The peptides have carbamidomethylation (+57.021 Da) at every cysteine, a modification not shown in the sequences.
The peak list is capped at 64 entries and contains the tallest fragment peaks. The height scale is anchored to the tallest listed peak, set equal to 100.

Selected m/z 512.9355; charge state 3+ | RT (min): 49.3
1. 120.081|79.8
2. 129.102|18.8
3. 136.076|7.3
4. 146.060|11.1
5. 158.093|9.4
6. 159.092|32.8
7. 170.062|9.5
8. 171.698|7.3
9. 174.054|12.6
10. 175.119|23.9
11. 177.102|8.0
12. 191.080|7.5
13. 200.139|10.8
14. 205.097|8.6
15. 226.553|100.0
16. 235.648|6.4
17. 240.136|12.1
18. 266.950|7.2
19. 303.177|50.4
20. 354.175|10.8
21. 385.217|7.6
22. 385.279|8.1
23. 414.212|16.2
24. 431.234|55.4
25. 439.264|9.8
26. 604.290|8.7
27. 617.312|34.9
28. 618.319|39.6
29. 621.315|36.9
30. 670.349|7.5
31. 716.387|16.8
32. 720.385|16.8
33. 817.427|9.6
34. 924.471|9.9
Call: EKNIQGFVW(kyn)QGAR (confidence 0.90)
Mods: oxidation to kynurenine on W9
Molecular formula: C68H105N21O20
Theoretical neutral mass: 1535.7845 Da
Precursor error: +0.1 ppm
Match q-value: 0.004
Protein's organism: Fervidobacterium gondwanense
Observed mass: 1535.785 Da
Order taken from the database: E1-Q5, G11-A12
Peaks accounted for: {"imm. F": 120.081, "y1-NH3": 158.093, "imm. W": 159.092, "y1": 175.119, "GF-CO internal": 177.102, "GF internal": 205.097, "b2-H2O": 240.136, "y3": 303.177, "b3-H2O": 354.175, "y4-NH3": 414.212, "y4": 431.234, "y5-NH3": 604.290, "y5": 621.315, "b6": 670.349, "y6": 720.385, "b7": 817.427, "y8": 924.471}

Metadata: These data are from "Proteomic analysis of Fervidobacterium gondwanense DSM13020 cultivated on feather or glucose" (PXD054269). The sample comes from Fervidobacterium gondwanense DSM 13020. Sample details: strain: DSM 13020; genome: CP126501. Proteins were digested with trypsin. What were the spectra measured on? Orbitrap Exploris 480.